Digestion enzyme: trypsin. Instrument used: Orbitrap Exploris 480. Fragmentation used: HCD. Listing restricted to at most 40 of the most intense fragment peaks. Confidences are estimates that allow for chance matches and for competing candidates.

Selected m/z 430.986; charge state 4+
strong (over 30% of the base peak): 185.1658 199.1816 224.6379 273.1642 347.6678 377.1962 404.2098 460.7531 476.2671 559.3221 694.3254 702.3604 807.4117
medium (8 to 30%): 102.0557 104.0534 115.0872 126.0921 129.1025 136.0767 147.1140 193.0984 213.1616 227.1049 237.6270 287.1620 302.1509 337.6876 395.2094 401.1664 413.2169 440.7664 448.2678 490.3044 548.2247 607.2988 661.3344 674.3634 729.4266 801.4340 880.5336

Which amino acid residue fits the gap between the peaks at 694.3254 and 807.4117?
The peaks are 113.0863 apart, matching leucine or isoleucine (L/I) with residue mass 113.0841.

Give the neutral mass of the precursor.
In daltons, 1719.915, from (m/z − 1.00728) × 4.

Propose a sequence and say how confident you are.
1) GYRVPEVLLSGHHEK 0.99

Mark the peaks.
m/z 694.3254: y6
m/z 702.3604: b6
m/z 807.4117: y7
m/z 377.1962: b3
m/z 404.2098: y7^2
m/z 460.7531: y8^2
m/z 185.1658: internal-VL-CO
m/z 476.2671: b4
m/z 347.6678: y6^2
m/z 129.1025: y1-H2O
m/z 801.4340: b7
m/z 413.2169: y3
m/z 287.1620: b5^2
m/z 193.0984: a2
m/z 102.0557: Imm-E
m/z 674.3634: a6
m/z 607.2988: y5
m/z 147.1140: y1
m/z 448.2678: a4
m/z 136.0767: Imm-Y
m/z 395.2094: y3-H2O
m/z 213.1616: internal-VL
m/z 227.1049: internal-PE

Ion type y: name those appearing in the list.
y1, y3, y5, y6, y7 and y8.

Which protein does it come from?
tRNA (guanine-N(1)-)-methyltransferase (trmD, A0A1M6KUN3, Desulfofundulus thermosubterraneus), residues 189 to 203.

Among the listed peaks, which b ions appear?
b3, b4, b5, b6 and b7.

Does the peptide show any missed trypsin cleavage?
Number missed: 1, directly after R3.